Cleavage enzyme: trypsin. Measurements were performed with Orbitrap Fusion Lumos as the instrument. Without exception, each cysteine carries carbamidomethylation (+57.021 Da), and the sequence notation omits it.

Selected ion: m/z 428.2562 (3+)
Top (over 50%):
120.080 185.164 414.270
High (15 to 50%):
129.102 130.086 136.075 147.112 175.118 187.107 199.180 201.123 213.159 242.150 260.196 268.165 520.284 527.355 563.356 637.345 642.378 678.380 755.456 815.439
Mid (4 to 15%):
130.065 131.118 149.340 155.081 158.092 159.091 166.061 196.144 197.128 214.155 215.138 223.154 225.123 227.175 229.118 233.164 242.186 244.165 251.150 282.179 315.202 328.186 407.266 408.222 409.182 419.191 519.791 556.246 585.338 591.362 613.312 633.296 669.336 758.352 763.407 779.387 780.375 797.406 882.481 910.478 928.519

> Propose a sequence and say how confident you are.
LLQIHN(+0.98)GVFIK, 0.99

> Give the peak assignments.
y1+	147.112
y2+	260.196
y3+	407.266
y5+	563.356
y5++	282.179
y6+	678.380
y7+	815.439
y7++	408.222
y8+	928.519
y10++	585.338
b2+	227.175
y1-H2O+	129.102
y1-NH3+	130.086
y2-H2O+	242.186
y9-NH3++	520.284
a2+	199.180
internal-HN(+0.98)GV	409.182
internal-N(+0.98)GVF	419.191
imm. F	120.080

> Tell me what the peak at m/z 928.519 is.
What appears at m/z 928.519 is y8+, namely the last 8 residues (IHNGVFIK), charge 1+.

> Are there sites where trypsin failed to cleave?
Count: 0.

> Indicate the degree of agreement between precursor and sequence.
Against the calculated m/z of 428.2554, the error is +1.8 ppm.

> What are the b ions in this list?
b2.